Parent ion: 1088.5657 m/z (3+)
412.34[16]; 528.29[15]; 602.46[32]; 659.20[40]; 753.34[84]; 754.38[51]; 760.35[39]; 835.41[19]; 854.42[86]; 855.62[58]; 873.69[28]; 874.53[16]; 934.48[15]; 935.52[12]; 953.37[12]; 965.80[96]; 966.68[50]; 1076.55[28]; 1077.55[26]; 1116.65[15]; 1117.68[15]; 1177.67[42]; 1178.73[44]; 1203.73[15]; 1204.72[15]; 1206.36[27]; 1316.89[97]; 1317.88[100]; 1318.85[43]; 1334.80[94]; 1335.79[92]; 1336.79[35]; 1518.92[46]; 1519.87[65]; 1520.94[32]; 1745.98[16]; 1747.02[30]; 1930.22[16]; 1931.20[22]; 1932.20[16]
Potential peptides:
#1 (tmt)-TEDFIVEASIPSGGIPAAYYVTPQPQQR | strong, 90%
PTMs: a TMT 6/10/11-plex tag on the N-terminus
Molecular formula: C145[13C]4H228N35[15N]O46
Theoretical neutral mass: 3262.6713 Da
Matched intensity: 48%
Backbone bonds with an ion: 8 of 27
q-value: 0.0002
Residues the ladder does not order: T1-I5, E7-I10, P11-Y19, P23-Q24, P25-R28
Fragment ions: y4 at 528.29; y6 at 753.34; y6+i at 754.38; y13²⁺ or b12²⁺ at 760.35; b5 at 835.41; y7 at 854.42; y16²⁺ or b15²⁺ at 873.69; b6 at 934.48; y8 at 953.37; y18²⁺ at 965.80; y9 at 1116.65; b9-H2O at 1203.73; b10 at 1334.80; b10+i at 1335.79; y13 or b12 at 1518.92; y16 or b15 at 1745.98; y18 at 1930.22; y18+i at 1931.20

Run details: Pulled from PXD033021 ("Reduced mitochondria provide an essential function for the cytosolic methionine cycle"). The specimen is from Paratrimastix pyriformis. Recorded for this sample: material: cells; tmt channels: differential centrifugation subcellular fractions (LOPIT). The enzyme used for digestion was trypsin. The mass spectrometer used was Orbitrap Fusion, with CID as the fragmentation method. Fragment masses are of low resolution, good to about 0.5 m/z.